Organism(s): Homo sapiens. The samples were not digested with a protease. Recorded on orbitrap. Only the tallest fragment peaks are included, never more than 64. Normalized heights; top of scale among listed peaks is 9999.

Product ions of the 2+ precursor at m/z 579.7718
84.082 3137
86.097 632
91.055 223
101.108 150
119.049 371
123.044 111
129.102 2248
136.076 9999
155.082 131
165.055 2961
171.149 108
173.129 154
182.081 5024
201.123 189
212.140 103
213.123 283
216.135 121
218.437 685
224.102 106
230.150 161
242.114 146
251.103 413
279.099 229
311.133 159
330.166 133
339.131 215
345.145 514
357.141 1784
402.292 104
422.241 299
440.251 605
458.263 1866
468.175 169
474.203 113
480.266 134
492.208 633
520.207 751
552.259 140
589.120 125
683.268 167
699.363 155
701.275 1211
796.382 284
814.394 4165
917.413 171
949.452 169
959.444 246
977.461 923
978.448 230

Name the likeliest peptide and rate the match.
KSIEPGSDYY, probability 99%

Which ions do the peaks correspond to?
136.08 [immonium Y]; 182.08 [y1]; 814.39 [b8]; 84.08 [immonium K-NH3]; 458.26 [b4]; 357.14 [PGSD internal]; 701.28 [y6]; 977.46 [b9]; 520.21 [PGSDY internal]; 86.10 [immonium L/I]; 440.25 [b4-H2O]; 345.15 [y2]; 251.10 [DY-CO internal]; 796.38 [b8-H2O]; 959.44 [b9-H2O]; 279.10 [DY internal]; 201.12 [SI internal]; 683.27 [y6-H2O]; 699.36 [b7]; 173.13 [SI-CO internal]; 101.11 [a1]; 242.11 [PGS internal]; 330.17 [SIE internal]; 155.08 [PG internal]; 216.14 [b2]; 224.10 [PGS-H2O internal]

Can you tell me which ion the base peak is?
m/z 136.076 represents immonium Y, namely the immonium ion of tyrosine.